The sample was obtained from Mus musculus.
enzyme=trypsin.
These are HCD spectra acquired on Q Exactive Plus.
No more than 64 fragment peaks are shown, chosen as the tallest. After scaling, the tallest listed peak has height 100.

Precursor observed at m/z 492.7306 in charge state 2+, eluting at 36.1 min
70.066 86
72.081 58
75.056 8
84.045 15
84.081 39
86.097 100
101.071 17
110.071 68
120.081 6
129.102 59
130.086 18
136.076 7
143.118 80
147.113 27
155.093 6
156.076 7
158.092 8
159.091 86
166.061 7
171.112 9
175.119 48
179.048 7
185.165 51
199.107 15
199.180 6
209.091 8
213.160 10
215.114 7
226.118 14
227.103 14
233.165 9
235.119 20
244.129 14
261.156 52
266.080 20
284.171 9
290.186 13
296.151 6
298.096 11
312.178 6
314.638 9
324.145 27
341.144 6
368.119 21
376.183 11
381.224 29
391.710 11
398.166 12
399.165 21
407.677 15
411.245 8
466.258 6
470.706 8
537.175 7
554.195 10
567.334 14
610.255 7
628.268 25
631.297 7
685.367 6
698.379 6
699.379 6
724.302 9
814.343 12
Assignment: GIWHN[Deamidated]DNK
ID confidence: secure
Other possibilities: -
Theoretical neutral mass: 983.4461 Da
Error: +0.6 ppm
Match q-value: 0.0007
Precursor neutral mass: 983.447 Da
Order not fixed by the main ion series: G1-I2, H4-N5
Annotated peaks: Imm-K-NH3 84.08, Imm-L/I 86.10, Imm-H 110.07, y_1-H2O 129.10, y_1-NH3 130.09, a_2 143.12, y_1 147.11, Imm-W 159.09, b_2 171.11, y_2-NH3 244.13, y_2 261.16, int(WH-CO) 296.15, y_5^2 314.64, int(WH) 324.15, int(HN[Deamidated]D) 368.12, y_3 376.18, y_6-NH3^2 399.17, y_6^2 407.68, int(WHN[Deamidated]D) 554.20, y_5-H2O 610.26, y_5 628.27, b_6 724.30, y_6 814.34